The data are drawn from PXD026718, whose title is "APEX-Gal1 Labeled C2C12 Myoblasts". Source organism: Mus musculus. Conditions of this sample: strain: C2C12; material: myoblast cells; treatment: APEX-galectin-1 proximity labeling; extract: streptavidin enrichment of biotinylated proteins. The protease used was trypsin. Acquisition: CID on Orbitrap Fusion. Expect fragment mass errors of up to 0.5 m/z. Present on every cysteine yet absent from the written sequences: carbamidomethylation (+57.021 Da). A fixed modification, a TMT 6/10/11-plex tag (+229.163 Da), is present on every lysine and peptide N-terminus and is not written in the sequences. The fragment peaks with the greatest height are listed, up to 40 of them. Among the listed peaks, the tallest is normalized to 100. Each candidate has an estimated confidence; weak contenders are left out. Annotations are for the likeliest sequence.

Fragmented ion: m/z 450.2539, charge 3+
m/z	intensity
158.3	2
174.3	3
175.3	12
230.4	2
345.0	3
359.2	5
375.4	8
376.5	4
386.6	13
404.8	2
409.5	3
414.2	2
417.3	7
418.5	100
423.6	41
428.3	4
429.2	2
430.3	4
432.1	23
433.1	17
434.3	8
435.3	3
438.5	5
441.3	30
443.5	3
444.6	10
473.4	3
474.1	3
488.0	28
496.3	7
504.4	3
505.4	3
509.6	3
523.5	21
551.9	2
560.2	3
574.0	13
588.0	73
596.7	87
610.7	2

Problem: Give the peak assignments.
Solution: 175.3 (y1), 375.4 (y3), 423.6 (b3(2+)), 444.6 (precursor-H2O(3+)), 488.0 (b4(2+)), 504.4 (y4), 523.5 (b5(2+)), 588.0 (b6(2+))

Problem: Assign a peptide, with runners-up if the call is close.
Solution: EKEEAER [highly likely, 90%]

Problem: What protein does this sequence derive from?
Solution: RIB43A-like with coiled-coils protein 1 (Ribc1, Q9D0B8), residues 81 to 87; number of other genes with the same peptide: 2.